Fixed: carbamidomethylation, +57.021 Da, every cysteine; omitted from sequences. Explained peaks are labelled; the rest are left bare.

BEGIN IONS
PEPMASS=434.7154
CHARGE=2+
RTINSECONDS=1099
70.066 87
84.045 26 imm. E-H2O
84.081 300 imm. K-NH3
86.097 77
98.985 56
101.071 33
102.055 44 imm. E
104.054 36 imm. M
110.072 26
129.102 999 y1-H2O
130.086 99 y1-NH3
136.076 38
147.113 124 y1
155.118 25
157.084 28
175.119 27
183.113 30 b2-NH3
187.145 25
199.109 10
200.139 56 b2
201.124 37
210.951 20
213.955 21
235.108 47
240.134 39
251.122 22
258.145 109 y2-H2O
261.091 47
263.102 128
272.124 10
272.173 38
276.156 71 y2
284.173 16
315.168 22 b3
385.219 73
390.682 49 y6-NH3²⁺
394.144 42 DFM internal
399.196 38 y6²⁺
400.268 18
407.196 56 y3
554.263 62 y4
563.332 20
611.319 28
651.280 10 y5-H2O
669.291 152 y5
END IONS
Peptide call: AKDFMEK
Estimated confidence: 99%
Not ruled out: none
Precursor error: +0.2 ppm
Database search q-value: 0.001
Protein match: Uncharacterized protein (DPMN_036568, A0A9D4M9N4)
Location: 327-333
Measured neutral mass: 867.416 Da
Likely also present: RVEPEQYKPR [z=3] - y1 (175.119), y2 (272.173), b3 (385.219), y3 (400.268), y4 (563.332), b5 (611.319)

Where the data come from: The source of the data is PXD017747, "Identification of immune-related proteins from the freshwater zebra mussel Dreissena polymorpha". Taxonomy: Dreissena polymorpha. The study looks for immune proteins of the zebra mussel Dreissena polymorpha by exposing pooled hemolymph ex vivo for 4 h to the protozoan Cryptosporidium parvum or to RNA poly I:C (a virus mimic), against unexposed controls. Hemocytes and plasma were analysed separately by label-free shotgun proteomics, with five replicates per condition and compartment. Peptides were produced with trypsin as the protease. Instrument for these spectra: Q Exactive HF.